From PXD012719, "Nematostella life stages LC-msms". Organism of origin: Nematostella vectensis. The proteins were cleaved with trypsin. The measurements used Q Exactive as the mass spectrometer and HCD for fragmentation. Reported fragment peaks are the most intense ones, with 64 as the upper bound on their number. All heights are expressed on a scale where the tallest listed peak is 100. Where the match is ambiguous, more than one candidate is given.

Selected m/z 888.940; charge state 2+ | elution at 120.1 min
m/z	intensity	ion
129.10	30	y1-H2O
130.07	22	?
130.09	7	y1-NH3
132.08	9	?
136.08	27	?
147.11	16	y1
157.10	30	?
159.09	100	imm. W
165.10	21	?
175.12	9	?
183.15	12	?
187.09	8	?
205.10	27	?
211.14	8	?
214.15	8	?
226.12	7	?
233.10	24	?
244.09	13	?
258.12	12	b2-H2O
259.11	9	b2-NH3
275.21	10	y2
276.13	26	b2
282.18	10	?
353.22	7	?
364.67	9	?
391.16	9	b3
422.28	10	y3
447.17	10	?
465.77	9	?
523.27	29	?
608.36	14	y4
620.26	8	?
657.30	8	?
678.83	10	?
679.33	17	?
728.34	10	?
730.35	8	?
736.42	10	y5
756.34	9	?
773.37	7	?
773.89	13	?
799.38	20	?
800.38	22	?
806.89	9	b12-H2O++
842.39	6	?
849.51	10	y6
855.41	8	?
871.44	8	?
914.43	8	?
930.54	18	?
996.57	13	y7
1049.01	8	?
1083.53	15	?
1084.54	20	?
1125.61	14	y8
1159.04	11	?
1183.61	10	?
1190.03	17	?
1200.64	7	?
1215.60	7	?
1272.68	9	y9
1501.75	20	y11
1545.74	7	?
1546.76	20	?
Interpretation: FQDNFEFLQWFKK - almost certain, 99%
Modified residues: none; Formula: C88H117N19O21; Calculated monoisotopic mass: 1775.8671 Da; Bond coverage: 11 of 12; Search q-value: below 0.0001; Protein's organism: Nematostella vectensis; Measured neutral mass: 1775.865 Da